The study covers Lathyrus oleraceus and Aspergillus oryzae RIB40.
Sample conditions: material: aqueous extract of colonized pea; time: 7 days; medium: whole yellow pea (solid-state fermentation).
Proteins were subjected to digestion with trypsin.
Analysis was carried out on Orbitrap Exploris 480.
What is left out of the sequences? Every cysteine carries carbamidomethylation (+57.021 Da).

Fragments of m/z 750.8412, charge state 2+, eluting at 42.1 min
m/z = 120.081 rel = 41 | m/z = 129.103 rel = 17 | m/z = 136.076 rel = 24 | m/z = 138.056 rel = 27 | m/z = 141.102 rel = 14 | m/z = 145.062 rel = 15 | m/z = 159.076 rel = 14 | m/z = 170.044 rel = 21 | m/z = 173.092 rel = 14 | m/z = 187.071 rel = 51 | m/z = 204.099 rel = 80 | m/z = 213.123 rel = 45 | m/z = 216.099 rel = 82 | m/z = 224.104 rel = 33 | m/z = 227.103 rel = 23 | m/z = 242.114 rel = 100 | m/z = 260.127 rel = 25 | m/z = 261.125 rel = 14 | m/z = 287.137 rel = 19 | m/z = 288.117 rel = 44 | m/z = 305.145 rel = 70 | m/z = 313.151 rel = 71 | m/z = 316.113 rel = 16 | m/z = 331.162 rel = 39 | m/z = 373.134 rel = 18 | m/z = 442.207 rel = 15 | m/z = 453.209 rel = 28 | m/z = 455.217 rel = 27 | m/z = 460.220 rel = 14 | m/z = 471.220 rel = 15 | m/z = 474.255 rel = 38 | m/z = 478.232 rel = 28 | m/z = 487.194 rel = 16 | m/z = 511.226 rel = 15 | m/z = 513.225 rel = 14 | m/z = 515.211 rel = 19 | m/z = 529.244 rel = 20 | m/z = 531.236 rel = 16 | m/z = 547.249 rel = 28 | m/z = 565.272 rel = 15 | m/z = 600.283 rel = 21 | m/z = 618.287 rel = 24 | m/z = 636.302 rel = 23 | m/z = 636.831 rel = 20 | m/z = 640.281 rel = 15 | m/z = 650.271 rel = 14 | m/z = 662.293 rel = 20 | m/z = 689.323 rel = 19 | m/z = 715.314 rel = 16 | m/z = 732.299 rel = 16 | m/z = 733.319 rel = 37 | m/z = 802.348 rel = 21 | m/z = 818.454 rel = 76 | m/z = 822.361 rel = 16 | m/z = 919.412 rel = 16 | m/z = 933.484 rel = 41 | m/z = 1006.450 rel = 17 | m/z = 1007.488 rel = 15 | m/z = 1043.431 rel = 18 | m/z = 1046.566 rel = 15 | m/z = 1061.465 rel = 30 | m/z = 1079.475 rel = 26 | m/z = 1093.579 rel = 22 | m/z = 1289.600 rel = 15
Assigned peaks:
ion	m/z
y2 +NA	204.099
y3 +T	305.145
b2 +AS	159.076
b3 +T	260.127
b4 +A	331.162
b5 +F	478.232
b6 +S	565.272
b7 +A	636.302
b9 +AD	822.361
y2-NH3	187.071
y3-H2O	287.137
y3-NH3	288.117
y7-NH3	662.293
y10-NH3	919.412
y11-NH3	1006.450
b3-H2O	242.114
b4-H2O	313.151
b5-H2O	460.220
b6-H2O	547.249
b7-H2O	618.287
b8-H2O	689.323
b12-H2O	1079.475
internal TA	173.092
internal TN	216.099
imm F	120.081
Top candidate: ASTAFSAADSTSVTNA (secure)
Elemental formula: C61H97N17O27
Theoretical neutral mass: 1499.6740 Da
Precursor error: -4.1 ppm
Matched intensity: 50%
Cleavages seen: 9 of 15
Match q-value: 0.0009
Protein: Cell wall mannoprotein 1 (AO090023000804, Q2UGK8)
Peptide ends: one end was not made by the enzyme
Order not shown by the fragments: A1-S2, A8-D9, S10-V13, N15-A16